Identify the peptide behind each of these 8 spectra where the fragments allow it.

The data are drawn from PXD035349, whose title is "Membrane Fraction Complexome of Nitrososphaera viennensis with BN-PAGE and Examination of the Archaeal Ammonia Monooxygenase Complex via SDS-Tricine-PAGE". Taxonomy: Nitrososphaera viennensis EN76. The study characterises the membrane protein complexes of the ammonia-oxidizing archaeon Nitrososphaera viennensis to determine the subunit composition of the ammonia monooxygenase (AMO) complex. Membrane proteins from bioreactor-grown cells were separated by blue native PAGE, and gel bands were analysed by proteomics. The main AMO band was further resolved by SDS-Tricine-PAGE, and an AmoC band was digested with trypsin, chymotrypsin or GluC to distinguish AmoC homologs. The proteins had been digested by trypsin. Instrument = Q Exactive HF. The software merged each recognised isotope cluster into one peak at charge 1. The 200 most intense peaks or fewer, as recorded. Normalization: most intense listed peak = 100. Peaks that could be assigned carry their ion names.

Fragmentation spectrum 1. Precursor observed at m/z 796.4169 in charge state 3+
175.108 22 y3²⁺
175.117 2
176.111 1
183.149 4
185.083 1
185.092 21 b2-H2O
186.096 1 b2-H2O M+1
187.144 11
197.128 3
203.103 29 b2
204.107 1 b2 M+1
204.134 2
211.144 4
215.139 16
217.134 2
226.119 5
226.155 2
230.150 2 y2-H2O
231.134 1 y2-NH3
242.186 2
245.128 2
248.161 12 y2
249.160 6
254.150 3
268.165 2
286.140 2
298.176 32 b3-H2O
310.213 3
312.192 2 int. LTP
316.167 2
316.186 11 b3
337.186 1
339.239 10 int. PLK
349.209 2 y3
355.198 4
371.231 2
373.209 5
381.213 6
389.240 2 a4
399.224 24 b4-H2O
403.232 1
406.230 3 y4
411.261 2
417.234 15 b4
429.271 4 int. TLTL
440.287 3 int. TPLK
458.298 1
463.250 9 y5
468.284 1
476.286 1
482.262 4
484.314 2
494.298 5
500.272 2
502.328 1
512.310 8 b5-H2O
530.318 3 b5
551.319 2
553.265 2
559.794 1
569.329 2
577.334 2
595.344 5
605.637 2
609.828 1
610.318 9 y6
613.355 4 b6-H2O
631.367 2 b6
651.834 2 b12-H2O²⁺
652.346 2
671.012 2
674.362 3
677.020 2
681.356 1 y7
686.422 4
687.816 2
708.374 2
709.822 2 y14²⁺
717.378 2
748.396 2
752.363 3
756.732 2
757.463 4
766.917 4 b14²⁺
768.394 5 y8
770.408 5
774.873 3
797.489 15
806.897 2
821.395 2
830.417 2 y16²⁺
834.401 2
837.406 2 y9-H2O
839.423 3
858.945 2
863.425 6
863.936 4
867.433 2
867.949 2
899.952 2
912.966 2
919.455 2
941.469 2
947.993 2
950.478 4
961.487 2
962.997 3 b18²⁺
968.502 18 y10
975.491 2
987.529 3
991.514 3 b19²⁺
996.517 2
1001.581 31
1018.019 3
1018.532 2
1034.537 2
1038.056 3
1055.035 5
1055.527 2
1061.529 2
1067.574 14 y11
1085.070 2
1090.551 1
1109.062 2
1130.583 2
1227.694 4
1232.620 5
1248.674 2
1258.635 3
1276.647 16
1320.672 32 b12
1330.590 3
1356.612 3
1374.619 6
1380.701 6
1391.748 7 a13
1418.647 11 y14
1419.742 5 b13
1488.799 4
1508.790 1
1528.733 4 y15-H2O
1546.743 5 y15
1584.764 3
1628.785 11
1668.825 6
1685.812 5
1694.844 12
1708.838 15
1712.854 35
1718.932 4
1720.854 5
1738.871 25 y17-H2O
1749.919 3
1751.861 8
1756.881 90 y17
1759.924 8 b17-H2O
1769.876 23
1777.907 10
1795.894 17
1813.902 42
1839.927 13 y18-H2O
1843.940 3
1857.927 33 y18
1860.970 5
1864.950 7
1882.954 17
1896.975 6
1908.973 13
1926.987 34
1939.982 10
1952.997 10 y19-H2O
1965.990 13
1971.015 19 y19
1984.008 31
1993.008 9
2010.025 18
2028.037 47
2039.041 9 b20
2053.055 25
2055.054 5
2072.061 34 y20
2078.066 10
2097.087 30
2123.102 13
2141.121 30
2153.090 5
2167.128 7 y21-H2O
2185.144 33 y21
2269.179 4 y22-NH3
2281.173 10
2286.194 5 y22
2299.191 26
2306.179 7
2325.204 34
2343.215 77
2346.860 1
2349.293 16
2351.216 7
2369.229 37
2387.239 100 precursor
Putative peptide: TTLTLTPLKPTDVLSSAFGGTTK, carrying a calcium ion in place of two protons (+37.947 Da) at an undetermined site, 90%
From protein: Uncharacterized protein (NVIE_016740, A0A060HS03)
Species: Nitrososphaera viennensis

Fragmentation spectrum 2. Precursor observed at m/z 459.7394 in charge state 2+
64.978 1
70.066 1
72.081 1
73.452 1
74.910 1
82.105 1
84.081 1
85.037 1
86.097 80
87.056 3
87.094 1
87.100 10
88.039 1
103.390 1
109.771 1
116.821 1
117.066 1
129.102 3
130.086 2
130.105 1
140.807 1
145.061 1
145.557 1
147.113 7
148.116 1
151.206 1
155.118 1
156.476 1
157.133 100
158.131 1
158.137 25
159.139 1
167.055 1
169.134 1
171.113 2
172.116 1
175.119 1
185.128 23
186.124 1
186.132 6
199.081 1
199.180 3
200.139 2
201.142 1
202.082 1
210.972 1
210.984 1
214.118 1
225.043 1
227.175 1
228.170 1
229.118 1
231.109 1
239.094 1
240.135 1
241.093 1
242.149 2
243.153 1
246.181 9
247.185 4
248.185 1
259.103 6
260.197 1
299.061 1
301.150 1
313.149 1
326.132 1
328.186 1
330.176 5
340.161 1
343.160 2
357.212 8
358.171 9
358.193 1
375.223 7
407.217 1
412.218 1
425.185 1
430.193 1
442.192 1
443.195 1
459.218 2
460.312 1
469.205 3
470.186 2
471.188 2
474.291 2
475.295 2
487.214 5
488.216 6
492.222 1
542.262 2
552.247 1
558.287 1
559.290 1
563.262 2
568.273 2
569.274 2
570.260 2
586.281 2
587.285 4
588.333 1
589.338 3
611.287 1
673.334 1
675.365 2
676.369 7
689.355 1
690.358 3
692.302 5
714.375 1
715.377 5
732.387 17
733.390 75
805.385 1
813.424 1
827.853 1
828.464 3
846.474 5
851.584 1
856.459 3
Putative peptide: unknown

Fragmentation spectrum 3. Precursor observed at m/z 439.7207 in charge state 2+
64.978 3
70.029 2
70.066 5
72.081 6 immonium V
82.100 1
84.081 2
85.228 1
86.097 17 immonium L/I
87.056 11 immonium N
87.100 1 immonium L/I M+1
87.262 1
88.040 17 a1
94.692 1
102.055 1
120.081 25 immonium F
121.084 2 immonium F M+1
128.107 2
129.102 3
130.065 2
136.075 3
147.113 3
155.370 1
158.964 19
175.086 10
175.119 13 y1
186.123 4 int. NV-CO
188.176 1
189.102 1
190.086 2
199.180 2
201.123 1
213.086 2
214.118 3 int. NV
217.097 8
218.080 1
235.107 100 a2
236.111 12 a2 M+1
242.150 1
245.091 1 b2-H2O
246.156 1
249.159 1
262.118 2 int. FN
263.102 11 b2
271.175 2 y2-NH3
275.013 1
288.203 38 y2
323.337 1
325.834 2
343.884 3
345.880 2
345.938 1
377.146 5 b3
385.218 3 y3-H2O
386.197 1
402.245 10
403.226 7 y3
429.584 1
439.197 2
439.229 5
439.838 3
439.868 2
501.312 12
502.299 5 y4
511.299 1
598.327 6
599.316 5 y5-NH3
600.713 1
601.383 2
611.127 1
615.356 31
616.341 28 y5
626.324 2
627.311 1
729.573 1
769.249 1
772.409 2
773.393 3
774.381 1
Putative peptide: DFNVN(deam)LR, 98%
Molecular formula: C38H59N11O13
Precursor mass error: -2.9 ppm
From protein: LemA family protein (NVIE_017520, A0A060HLB9)
Species: Nitrososphaera viennensis

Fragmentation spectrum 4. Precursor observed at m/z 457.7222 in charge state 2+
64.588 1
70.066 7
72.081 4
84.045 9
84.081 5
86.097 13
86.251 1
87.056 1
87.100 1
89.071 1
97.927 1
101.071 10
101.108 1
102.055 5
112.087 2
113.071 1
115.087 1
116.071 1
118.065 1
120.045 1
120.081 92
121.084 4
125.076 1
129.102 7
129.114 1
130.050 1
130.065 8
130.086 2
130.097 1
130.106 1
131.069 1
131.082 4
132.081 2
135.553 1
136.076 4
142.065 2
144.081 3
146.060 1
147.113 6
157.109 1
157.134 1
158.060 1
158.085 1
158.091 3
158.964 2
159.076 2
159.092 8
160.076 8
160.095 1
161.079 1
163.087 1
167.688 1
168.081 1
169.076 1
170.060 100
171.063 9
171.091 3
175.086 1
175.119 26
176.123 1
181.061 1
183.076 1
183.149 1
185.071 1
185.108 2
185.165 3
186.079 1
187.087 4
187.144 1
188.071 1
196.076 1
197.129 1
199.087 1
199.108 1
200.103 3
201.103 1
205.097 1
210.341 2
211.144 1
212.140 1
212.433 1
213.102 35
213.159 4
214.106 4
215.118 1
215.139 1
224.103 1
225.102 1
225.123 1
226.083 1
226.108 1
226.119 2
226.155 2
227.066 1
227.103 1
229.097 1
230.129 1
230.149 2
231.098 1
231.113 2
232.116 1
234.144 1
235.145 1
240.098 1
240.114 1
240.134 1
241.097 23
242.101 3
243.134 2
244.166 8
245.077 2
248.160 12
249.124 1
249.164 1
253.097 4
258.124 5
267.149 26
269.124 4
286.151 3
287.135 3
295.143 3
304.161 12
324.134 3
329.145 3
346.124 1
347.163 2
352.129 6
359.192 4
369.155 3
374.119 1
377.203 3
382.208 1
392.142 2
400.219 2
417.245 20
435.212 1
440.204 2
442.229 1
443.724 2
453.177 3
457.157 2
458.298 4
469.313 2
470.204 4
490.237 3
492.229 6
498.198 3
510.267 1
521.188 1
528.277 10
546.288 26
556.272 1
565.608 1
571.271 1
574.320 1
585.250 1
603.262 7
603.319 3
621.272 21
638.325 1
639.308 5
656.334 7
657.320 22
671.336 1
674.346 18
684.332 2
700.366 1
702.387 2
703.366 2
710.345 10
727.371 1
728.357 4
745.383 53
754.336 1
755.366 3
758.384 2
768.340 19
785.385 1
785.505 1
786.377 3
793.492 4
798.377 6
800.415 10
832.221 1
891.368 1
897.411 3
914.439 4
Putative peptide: no peptide assigned

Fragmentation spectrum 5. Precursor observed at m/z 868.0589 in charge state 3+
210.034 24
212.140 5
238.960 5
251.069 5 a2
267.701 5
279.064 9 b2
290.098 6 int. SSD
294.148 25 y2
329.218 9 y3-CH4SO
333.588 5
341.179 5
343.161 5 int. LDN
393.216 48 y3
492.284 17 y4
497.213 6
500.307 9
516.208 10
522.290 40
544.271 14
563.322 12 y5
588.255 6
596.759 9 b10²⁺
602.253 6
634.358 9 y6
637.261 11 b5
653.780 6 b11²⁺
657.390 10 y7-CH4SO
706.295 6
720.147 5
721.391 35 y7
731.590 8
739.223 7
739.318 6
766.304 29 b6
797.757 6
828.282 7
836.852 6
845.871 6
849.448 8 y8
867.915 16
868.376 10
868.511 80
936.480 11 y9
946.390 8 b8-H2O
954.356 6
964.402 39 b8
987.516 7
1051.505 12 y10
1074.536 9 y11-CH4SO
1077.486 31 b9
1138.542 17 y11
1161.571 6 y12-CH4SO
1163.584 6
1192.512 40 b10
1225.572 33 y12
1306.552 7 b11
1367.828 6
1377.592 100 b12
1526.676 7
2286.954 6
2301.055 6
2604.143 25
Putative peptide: M(diox)DTTREPTLDNASSDSQSAAVVM(ox)K, 90%
Molecular formula: C102H172N30O45S2
Precursor mass error: +0.6 ppm
From protein: ABC efflux transporter, ATP-binding protein (NVIE_028580, A0A060HVQ3)
Species: Nitrososphaera viennensis

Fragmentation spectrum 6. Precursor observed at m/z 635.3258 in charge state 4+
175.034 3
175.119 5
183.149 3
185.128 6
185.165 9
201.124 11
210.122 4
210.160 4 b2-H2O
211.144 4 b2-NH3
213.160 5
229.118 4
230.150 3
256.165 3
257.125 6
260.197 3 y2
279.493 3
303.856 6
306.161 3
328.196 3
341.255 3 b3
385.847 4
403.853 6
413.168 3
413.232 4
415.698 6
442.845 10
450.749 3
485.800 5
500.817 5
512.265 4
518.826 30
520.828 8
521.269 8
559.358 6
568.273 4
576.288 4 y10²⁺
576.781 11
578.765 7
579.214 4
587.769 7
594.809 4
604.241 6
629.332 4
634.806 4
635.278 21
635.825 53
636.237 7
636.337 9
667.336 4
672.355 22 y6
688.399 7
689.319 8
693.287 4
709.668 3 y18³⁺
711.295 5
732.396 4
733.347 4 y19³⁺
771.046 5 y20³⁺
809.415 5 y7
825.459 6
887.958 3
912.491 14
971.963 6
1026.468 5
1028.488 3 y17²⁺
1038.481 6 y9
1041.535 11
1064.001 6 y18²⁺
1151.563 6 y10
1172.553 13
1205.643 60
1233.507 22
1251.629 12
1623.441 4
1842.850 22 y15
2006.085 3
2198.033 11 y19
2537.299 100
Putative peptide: KVIAANVDETKW(diox)INDHPDEALK, 35%

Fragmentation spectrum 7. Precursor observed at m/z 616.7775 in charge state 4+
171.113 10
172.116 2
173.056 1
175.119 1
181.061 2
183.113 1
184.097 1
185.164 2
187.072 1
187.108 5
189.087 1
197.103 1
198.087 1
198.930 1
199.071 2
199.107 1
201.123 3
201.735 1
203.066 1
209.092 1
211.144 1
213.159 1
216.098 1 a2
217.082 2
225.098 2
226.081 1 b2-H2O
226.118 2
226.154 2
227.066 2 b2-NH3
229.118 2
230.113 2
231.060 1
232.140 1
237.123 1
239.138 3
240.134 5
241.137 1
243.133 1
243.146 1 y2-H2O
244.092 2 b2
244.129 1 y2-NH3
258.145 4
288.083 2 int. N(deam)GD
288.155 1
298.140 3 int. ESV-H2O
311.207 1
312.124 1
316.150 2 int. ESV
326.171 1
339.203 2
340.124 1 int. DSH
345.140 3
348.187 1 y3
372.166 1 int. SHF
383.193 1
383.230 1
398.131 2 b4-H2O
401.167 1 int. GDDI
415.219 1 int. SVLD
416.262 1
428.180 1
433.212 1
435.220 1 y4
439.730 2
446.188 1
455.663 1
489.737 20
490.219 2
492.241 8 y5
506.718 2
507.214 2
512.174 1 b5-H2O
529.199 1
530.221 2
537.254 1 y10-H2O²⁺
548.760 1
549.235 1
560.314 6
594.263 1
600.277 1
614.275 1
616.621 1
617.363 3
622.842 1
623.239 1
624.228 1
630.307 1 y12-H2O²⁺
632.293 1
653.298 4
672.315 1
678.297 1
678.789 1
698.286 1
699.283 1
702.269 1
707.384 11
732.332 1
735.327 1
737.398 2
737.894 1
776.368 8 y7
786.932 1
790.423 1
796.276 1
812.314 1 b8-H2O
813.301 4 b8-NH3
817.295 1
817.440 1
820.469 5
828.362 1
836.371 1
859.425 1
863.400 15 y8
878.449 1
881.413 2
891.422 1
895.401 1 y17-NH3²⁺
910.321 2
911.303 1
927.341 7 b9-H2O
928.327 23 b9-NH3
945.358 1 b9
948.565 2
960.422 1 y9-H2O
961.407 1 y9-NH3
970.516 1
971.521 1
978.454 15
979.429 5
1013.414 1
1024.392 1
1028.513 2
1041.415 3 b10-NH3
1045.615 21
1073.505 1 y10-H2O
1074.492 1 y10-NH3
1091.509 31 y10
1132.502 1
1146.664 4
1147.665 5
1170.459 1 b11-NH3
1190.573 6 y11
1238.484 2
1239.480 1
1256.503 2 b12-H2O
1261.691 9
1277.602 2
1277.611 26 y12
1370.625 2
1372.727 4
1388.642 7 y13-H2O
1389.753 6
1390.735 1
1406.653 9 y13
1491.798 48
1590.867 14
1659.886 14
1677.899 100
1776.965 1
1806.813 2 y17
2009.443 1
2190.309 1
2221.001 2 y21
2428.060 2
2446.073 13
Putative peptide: QN(deam)GDNKGDDIESVLDSHFGSSNK, 90%
Molecular formula: C100H154N30O43
Precursor mass error: +0.9 ppm
From protein: CARDB domain-containing protein (NVIE_028570, A0A060HUM0)
Species: Nitrososphaera viennensis

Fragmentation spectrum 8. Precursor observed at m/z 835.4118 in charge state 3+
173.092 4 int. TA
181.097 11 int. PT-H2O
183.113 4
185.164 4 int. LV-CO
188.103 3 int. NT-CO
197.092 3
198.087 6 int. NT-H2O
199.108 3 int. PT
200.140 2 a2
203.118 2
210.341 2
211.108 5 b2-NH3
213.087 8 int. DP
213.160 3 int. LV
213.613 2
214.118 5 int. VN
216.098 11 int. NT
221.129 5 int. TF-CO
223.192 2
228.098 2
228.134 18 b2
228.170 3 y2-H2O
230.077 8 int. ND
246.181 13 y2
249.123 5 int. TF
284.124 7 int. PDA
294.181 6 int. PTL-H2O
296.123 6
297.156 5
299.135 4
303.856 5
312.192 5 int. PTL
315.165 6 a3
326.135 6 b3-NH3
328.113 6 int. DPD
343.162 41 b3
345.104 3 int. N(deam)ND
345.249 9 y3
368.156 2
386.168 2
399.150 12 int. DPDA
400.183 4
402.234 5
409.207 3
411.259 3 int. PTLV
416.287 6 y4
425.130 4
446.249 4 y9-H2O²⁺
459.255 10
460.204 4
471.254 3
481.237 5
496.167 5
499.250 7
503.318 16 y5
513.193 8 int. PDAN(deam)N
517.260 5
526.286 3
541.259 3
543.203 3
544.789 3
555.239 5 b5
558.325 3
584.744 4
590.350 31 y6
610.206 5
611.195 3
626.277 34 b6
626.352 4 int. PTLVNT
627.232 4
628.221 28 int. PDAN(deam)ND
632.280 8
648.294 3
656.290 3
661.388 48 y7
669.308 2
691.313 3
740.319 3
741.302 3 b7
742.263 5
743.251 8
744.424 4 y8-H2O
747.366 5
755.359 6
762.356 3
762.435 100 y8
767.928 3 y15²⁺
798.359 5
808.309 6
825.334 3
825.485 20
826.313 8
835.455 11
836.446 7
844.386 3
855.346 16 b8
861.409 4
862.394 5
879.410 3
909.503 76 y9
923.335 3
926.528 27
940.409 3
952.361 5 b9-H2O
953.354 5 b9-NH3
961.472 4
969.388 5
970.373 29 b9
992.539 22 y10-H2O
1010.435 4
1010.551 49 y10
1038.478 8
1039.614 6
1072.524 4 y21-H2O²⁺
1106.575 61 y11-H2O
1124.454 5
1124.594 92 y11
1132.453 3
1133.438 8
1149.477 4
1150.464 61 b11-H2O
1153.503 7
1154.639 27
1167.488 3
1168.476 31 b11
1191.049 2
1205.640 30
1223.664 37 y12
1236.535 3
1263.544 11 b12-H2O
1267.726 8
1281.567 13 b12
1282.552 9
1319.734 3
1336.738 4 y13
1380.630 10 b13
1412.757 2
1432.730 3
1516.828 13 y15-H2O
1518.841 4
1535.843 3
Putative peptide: INDPDAN(deam)NDPTLVNTFTASSAVVK, 80%; alternatively INDPDANN(deam)DPTLVNTFTASSAVVK, 20%
Too few site-determining ions to place the modification firmly.
From protein: Uncharacterized protein (NVIE_016740, A0A060HS03)
Species: Nitrososphaera viennensis